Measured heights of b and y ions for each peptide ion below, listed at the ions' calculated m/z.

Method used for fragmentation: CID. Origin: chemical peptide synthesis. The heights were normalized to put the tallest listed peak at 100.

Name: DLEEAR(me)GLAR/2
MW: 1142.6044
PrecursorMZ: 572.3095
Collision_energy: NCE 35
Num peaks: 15
175.119 3 y_1
229.118 3 b_2
246.156 2 y_2
329.211 19 y_6(2+)
358.161 1 b_3
393.733 17 y_7(2+)
416.262 11 y_4
449.735 2 b_8(2+)
458.254 2 y_8(2+)
487.203 2 b_4
514.796 100 y_9(2+)
558.241 1 b_5
728.357 2 b_6
898.463 7 b_8
969.500 11 b_9

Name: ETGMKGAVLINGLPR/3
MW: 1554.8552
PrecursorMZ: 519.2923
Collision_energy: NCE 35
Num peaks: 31
175.119 1 y_1
231.098 2 b_2
272.172 28 y_2
278.664 10 y_5(2+)
335.206 25 y_6(2+)
385.256 10 y_3
387.694 2 b_8(2+)
391.748 14 y_7(2+)
419.159 1 b_4
441.282 3 y_8(2+)
442.277 52 y_4
444.236 23 b_9(2+)
476.801 2 y_9(2+)
500.778 33 b_10(2+)
505.311 2 y_10(2+)
547.254 1 b_5
556.320 100 y_5
557.800 45 b_11(2+)
569.359 2 y_11(2+)
586.311 6 b_12(2+)
634.879 7 y_12(2+)
642.853 11 b_13(2+)
663.390 11 y_13(2+)
669.404 20 y_6
675.313 1 b_7
691.379 2 b_14(2+)
713.914 2 y_14(2+)
774.381 8 b_8
782.488 3 y_7
887.466 20 b_9
1000.550 4 b_10

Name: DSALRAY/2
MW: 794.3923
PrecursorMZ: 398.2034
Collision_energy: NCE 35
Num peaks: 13
182.081 26 y_1
203.066 34 b_2
253.118 17 y_2
274.103 17 b_3
297.174 9 y_5(2+)
307.666 2 b_6(2+)
340.690 8 y_6(2+)
387.187 21 b_4
409.219 49 y_3
522.303 100 y_4
543.289 15 b_5
593.341 92 y_5
614.326 21 b_6

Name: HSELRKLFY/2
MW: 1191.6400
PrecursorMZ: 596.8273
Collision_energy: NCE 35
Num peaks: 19
182.081 4 y_1
225.098 8 b_2
329.150 14 y_2
354.141 2 b_3
376.214 4 b_6(2+)
432.756 10 b_7(2+)
442.234 4 y_3
467.225 2 b_4
506.290 100 b_8(2+)
528.298 18 y_8(2+)
570.329 14 y_4
623.326 4 b_5
726.430 2 y_5
751.421 6 b_6
839.514 10 y_6
864.505 10 b_7
968.556 12 y_7
1011.573 6 b_8
1055.588 20 y_8

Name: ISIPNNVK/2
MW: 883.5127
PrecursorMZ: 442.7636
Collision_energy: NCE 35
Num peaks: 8
147.113 8 y_1
201.123 28 b_2
246.181 5 y_2
342.706 3 y_6(2+)
571.320 3 y_5
639.346 3 b_6
684.404 100 y_6
738.414 12 b_7

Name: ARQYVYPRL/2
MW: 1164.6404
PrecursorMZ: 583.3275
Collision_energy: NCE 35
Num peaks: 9
228.146 20 b_2
385.256 30 y_3
517.780 90 b_8(2+)
548.319 50 y_4
618.336 30 b_5
647.388 30 y_5
781.399 100 b_6
810.451 30 y_6
938.509 60 y_7

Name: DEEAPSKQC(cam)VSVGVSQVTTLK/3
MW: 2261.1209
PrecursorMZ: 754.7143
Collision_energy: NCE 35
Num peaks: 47
245.077 5 b_2
260.197 4 y_2
345.213 1 y_6(2+)
361.245 28 y_3
374.119 4 b_3
388.729 2 y_7(2+)
438.263 1 y_8(2+)
443.201 2 b_8(2+)
445.157 10 b_4
462.292 39 y_4
466.774 4 y_9(2+)
516.308 8 y_10(2+)
523.216 4 b_9(2+)
542.209 4 b_5
559.824 11 y_11(2+)
561.361 23 y_5
572.751 16 b_10(2+)
609.359 4 y_12(2+)
616.267 14 b_11(2+)
629.241 4 b_6
665.801 31 b_12(2+)
689.419 36 y_6
694.312 41 b_13(2+)
743.846 28 b_14(2+)
776.451 51 y_7
787.362 28 b_15(2+)
817.451 1 y_15(2+)
851.391 19 b_16(2+)
860.967 3 y_16(2+)
875.520 32 y_8
885.395 6 b_8
900.925 84 b_17(2+)
909.493 49 y_17(2+)
932.541 100 y_9
945.012 11 y_18(2+)
951.449 92 b_18(2+)
1001.973 19 b_19(2+)
1009.533 11 y_19(2+)
1031.609 13 y_10
1045.426 3 b_9
1058.515 35 b_20(2+)
1074.054 2 y_20(2+)
1118.642 19 y_11
1144.494 8 b_10
1231.526 4 b_11
1330.594 4 b_12
1387.616 1 b_13